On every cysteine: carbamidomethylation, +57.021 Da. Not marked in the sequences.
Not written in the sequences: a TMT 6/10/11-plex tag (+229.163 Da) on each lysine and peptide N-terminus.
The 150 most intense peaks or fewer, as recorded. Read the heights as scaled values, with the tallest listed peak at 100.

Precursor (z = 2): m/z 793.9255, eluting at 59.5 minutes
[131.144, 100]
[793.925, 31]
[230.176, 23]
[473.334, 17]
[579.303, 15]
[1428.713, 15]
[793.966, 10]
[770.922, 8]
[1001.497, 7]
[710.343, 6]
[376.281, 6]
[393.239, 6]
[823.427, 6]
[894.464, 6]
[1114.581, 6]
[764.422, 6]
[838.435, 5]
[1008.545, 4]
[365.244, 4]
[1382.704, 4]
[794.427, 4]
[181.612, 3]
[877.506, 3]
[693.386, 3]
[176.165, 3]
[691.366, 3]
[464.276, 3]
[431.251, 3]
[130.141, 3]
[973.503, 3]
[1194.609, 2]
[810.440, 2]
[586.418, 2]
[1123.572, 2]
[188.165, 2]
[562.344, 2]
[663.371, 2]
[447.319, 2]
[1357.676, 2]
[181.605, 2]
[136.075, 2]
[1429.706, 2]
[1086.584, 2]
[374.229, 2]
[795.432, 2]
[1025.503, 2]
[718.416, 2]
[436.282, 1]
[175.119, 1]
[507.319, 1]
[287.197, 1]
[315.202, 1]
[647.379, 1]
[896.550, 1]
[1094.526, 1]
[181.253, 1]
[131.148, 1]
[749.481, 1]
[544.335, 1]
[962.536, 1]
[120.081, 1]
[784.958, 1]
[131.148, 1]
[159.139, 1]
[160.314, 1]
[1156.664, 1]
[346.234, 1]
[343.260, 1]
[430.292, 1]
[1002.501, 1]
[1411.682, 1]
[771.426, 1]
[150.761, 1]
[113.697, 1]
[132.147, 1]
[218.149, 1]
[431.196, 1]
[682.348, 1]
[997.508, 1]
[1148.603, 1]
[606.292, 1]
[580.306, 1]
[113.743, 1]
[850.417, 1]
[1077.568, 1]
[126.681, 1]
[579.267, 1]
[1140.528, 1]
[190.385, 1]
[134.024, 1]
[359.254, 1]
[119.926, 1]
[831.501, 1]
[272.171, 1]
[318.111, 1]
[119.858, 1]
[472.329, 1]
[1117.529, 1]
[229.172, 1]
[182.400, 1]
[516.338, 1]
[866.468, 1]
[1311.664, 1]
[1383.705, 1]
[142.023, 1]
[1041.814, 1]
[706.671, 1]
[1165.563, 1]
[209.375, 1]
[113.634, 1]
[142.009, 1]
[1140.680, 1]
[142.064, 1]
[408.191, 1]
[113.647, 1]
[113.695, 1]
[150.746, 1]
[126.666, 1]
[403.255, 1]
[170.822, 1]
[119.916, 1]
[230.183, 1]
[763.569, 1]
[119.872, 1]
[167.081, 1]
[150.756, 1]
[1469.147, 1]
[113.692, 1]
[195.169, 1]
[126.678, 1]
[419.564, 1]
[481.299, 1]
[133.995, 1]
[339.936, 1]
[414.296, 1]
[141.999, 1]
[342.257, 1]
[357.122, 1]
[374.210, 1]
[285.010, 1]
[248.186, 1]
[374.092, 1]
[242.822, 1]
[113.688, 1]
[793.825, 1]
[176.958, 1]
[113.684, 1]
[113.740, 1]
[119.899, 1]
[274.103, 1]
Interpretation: YADMLAMS[Formyl]AK
How sure: fairly high, 90%
Modifications: formylation on S8 | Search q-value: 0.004 | Protein: Tryptophanase (tnaA, Q8XB34) | Position in protein: 260-269 | Order not shown by the fragments: none
Assigned peaks:
y1 376.281
y2 447.319
y3 562.344
y4 693.386
y5 764.422
y6 877.506
y7 1008.545
y8 1123.572
y9 1194.609
b1 393.239
b2 464.276
b3 579.303
b4 710.343
b5 823.427
b6 894.464
b7 1025.503
b8 1140.528
y1-NH3 359.254
y2-NH3 430.292
y3-H2O 544.335
a1 365.244
a2 436.282
a4 682.348
a5 795.432
a6 866.468
a7 997.508
precursor++ 793.925
internal ADM 318.111
internal ADML 431.196
Imm-Y 136.075
tag reporter 130.141
tag reporter 131.144
tag reporter 131.148
tag reporter 131.148
tag reporter isotope 132.147
b3 isotope 580.306
precursor++ isotope 794.427

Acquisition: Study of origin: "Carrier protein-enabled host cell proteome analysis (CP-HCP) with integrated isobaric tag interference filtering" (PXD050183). The sample material stems from Escherichia coli. The protein sample was treated with trypsin for digestion. These are HCD spectra acquired on Orbitrap Fusion.